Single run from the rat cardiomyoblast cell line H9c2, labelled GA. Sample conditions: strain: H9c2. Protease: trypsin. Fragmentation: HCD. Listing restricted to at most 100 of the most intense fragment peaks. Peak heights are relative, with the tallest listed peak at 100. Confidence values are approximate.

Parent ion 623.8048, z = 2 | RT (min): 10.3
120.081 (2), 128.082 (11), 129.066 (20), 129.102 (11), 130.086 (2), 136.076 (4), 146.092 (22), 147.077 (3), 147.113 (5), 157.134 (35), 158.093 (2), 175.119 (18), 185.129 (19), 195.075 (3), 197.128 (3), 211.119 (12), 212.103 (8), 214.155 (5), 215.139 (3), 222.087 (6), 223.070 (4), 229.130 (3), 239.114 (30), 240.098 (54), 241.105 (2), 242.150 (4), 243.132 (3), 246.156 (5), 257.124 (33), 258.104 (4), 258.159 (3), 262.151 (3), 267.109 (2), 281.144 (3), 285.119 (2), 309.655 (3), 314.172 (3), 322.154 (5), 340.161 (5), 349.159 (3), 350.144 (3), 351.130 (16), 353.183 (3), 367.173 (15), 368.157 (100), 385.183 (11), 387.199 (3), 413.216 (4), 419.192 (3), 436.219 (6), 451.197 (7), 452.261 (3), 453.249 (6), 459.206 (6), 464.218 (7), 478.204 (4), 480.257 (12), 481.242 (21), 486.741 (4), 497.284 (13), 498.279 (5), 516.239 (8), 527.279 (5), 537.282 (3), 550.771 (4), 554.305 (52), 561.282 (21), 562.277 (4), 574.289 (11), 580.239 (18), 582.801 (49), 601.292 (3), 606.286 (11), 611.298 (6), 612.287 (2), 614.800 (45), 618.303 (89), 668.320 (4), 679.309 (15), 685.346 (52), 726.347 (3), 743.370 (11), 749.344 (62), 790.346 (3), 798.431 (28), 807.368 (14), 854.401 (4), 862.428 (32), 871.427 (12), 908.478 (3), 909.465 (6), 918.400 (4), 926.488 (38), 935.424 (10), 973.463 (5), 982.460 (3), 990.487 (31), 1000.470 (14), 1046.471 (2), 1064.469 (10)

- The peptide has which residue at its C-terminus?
  It is arginine (R).

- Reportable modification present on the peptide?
  Yes - oxidation on M9.

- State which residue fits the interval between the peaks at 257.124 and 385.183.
  gap=128.059; residue=glutamine (Q); residue mass=128.059

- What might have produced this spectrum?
  QQQLMGPAM(ox)AR, 99%

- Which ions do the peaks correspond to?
  y1-NH3: 158.093
y1: 175.119
QL-CO internal: 214.155
a2: 229.130
b2-H2O: 239.114
b2-NH3: 240.098
QL internal: 242.150
y2: 246.156
b2: 257.124
y5^2: 281.144
y6^2: 309.655
b3-H2O: 367.173
b3-NH3: 368.157
b3: 385.183
b4-H2O: 480.257
b4-NH3: 481.242
y5-CH4SO: 497.284
y6-CH4SO: 554.305
y5: 561.282
b5-H2O: 611.298
b5-NH3: 612.287
p-H2O^2: 614.800
y6: 618.303
b6-H2O: 668.320
y7-CH4SO: 685.346
y7: 749.344
y8-CH4SO: 798.431
y8: 862.428
y9-CH4SO: 926.488
y9-NH3: 973.463
y9: 990.487
Apparently also in the isolation window: ALEQQVEEM(ox)R/2 at m/z 624.80, with b2 185.129, b3 314.172, y2 322.154, y3 451.197, y4 580.239, y5 679.309, y6 807.368, y7 935.424, y8 1064.469